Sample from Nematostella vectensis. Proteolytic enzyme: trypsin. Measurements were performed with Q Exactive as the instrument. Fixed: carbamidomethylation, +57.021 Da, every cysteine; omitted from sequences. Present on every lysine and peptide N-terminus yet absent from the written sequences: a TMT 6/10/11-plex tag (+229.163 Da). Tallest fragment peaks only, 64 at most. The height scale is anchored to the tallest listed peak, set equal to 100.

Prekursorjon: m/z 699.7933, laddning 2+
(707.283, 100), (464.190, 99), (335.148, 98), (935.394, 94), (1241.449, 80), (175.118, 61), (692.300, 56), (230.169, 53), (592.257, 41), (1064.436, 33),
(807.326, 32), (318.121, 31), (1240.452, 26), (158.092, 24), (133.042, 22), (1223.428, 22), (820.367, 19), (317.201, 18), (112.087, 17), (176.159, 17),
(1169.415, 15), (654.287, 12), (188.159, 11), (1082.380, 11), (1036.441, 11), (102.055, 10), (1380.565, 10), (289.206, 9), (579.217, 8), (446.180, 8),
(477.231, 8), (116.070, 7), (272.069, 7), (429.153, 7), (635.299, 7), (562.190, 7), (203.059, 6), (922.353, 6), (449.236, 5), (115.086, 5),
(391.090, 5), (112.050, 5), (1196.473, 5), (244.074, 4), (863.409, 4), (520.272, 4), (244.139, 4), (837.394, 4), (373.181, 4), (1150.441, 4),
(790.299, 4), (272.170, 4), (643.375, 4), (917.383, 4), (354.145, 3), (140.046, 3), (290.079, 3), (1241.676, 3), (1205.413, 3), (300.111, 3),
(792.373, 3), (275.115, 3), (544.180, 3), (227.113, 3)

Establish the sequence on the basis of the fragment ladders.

At charge 2+, a precursor m/z of 699.7933 gives a neutral mass of 1397.572 Da.

y-ion ladder, read starting at the C-terminus, from H2O plus a proton (19.018):
y1 175.118: +156.100 = R
y2 335.148: +160.030 = C(+57.02)
y3 464.190: +129.042 = E
y4 579.217: +115.027 = D
y5 692.300: +113.083 = L/I
y6 807.326: +115.026 = D
y7 922.353: +115.027 = D
y8 1082.380: +160.027 = C(+57.02)
From the final y ion to the full peptide (MH+): 316.20 = S with the terminal +229.16

b series, read from the N-terminus, beginning at a proton (1.007):
b1 317.201: +316.194 = S with the terminal +229.16
b2 477.231: +160.030 = C(+57.02)
b3 592.257: +115.026 = D
b4 707.283: +115.026 = D
b5 820.367: +113.084 = L/I
b6 935.394: +115.027 = D
b7 1064.436: +129.042 = E
Gap from the last b ion to MH+ - H2O: 316.13 = possibly C(+57.02) + R (order not shown)

The spectrum matches SCDDIDECR, whose calculated mass is 1397.575 Da. The ladders do not distinguish L from I.

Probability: 0.99
Peak identities: y1 at 175.118, y2 at 335.148, y3 at 464.190, y4 at 579.217, y5 at 692.300, y6 at 807.326, y7 at 922.353, y8 at 1082.380, b1 at 317.201, b2 at 477.231, b3 at 592.257, b4 at 707.283, b5 at 820.367, b6 at 935.394, b7 at 1064.436, y1-NH3 at 158.092, y2-NH3 at 318.121, y3-H2O at 446.180, y4-NH3 at 562.190, y6-NH3 at 790.299, b6-H2O at 917.383, a1 at 289.206, a2 at 449.236, a5 at 792.373, a7 at 1036.441, internal EC-H2O at 272.069, internal EC at 290.079, internal CDD at 391.090, immonium E at 102.055, immonium R-NH3 at 112.087, immonium C(cam) at 133.042, tag ion at 230.169